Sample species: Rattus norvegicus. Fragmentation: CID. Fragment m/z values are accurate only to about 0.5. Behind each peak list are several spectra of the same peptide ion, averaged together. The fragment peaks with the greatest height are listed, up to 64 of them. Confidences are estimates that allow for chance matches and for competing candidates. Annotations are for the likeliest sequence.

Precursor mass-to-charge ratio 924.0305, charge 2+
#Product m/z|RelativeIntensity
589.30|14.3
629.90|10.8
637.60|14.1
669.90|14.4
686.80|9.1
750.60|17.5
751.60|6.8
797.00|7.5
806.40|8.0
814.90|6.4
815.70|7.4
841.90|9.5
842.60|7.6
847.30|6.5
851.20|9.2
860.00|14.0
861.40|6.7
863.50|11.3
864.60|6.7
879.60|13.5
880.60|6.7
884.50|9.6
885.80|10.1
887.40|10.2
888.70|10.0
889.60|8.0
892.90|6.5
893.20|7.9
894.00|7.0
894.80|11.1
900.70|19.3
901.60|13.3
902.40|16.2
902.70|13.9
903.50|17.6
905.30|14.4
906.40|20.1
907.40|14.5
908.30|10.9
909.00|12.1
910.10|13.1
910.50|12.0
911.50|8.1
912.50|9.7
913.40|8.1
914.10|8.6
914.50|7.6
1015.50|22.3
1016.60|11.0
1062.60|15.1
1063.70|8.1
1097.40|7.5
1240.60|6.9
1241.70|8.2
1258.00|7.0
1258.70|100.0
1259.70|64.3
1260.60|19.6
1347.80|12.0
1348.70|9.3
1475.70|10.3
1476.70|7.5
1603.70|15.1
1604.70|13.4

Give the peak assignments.
637.60 y5; 863.50 y7; 1062.60 y9; 1258.70 y11; 629.90 y11^2; 814.90 y14^2; 589.30 b5; 1097.40 b10; 1347.80 b12; 1475.70 b13; 1603.70 b14; 1241.70 y11-NH3; 750.60 y6 or y13^2; 864.60 y7 iso1; 1063.70 y9 iso1; 1259.70 y11 iso1; 1348.70 b12 iso1; 1476.70 b13 iso1; 1604.70 b14 iso1

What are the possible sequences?
1. FAEQLPVAQIIHQKPK, 0.99

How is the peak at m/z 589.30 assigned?
m/z: 589.30 | Ion: b5 | Description: the first 5 residues (FAEQL), charge 1+